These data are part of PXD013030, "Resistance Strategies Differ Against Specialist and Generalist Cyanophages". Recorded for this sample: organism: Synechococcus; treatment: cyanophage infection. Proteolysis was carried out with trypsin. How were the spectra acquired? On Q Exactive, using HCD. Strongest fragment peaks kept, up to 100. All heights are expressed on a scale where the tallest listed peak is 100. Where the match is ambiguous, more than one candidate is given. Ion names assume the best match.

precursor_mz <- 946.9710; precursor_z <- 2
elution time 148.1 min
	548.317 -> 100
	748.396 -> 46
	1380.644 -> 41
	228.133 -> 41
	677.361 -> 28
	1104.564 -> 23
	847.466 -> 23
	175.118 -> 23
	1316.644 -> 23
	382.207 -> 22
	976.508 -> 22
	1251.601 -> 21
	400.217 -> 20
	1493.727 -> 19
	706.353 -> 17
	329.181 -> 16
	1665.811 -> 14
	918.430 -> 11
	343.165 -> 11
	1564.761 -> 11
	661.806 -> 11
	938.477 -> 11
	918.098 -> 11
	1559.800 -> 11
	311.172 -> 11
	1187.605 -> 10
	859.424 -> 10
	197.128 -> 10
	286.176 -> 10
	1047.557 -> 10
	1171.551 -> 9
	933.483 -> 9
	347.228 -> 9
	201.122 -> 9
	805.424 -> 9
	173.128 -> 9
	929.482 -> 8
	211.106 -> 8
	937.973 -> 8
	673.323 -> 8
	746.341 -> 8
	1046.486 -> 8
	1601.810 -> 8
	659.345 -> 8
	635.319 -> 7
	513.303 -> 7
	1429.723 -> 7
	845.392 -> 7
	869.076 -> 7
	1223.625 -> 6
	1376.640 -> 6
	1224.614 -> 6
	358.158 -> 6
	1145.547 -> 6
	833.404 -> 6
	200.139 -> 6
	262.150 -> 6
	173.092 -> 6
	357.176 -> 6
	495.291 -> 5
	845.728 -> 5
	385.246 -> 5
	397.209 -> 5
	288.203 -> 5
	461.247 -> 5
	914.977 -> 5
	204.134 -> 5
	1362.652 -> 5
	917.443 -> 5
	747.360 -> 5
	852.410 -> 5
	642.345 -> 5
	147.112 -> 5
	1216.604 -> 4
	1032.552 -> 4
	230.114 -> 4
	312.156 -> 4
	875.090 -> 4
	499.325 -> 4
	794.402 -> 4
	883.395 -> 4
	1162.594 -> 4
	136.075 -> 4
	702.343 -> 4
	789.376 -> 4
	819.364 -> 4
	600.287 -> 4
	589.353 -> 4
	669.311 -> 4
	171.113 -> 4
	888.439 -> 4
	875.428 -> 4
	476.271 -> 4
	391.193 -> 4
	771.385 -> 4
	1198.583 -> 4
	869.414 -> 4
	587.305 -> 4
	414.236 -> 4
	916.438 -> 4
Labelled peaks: 175.12 is y1 +R, 288.20 is y2 +I, 548.32 is y4 +PY, 677.36 is y5 +E, 748.40 is y6 +A, 847.47 is y7 +V, 976.51 is y8 +E, 1104.56 is y9 +Q, 1251.60 is y10 +M[+15.9949], 1380.64 is y11 +E, 1493.73 is y12 +I, 747.36 is y12^2+, 1564.76 is y13 +A, 1665.81 is y14 +T, 833.40 is y14^2+, 228.13 is b2 +VQ, 329.18 is b3 +T, 400.22 is b4 +A, 513.30 is b5 +I, 642.35 is b6 +E, 789.38 is b7 +M[+15.9949], 917.44 is b8 +Q, 1046.49 is b9 +E, 1145.55 is b10 +V, 659.35 is y5-18, 1187.61 is y10-64, 1316.64 is y11-64, 1429.72 is y12-64, 1601.81 is y14-64, 888.44 is y15-18^2+, 211.11 is b2-17, 311.17 is b3-18, 312.16 is b3-17, 382.21 is b4-18, 495.29 is b5-18, 1198.58 is b11-18, 200.14 is a2, 914.98 is parent-64^2+, 937.97 is parent-18^2+, 171.11 is VA internal, 173.09 is TA internal, 230.11 is QT internal, 286.18 is TAI internal, 357.18 is QEV internal, 397.21 is VAEP internal, 414.24 is QTAI internal, 136.08 is Y immonium, 938.48 is parent-18^2+ 13C
ID: VQTAIEM[+15.9949]QEVAEPYIR
Estimated probability: 99%
Theoretical neutral mass: 1891.9350 Da; Explained intensity: 67%; Cleavages seen: 13 of 15; Observed mass: 1891.927 Da; Order not fixed by the main ion series: V1-Q2, P13-Y14